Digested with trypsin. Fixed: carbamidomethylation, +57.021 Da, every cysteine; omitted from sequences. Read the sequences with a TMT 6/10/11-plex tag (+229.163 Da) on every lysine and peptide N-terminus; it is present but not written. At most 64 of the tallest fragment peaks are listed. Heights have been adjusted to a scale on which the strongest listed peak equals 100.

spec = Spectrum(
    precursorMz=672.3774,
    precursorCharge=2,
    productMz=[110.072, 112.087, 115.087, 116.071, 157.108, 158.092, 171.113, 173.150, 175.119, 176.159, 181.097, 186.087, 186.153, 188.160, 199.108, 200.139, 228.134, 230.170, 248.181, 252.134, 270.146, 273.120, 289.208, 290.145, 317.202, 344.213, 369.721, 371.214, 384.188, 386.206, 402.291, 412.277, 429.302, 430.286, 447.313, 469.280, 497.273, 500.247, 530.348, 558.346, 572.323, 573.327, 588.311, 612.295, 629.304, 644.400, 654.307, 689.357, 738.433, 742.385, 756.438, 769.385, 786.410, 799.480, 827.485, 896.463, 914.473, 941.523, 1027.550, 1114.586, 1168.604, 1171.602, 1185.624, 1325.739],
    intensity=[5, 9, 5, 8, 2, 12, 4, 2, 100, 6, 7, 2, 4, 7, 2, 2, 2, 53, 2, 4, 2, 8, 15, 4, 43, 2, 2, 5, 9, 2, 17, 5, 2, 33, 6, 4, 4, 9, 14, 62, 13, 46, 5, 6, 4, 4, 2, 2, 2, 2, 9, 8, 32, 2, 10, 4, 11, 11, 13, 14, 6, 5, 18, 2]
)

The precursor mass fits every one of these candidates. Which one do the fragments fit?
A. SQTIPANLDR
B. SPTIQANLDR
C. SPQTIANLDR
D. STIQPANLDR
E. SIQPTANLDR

Option E.

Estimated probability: 99%
Peak identities:
mz,ion
175.12,y1
558.35,b3
230.17,intact tag
317.20,b1
430.29,b2
786.41,y7
402.29,a2
289.21,a1
530.35,a3
1027.55,y9
158.09,y1-NH3
914.47,y8
941.52,b7
827.49,b6
500.25,y4-NH3
756.44,b5
384.19,PTAN internal
112.09,immonium R-NH3
273.12,y2-NH3
769.39,y7-NH3
181.10,PT-H2O internal
612.30,PTANLD internal
588.31,y5
412.28,b2-H2O
252.13,PTA-H2O internal
896.46,y8-H2O
171.11,PT-CO internal
497.27,PTANL internal
290.15,y2
200.14,NL-CO internal
738.43,b5-H2O
270.15,PTA internal
386.21,y3-NH3
689.36,y6
186.09,AN internal
199.11,PT internal
228.13,NL internal
157.11,y1-H2O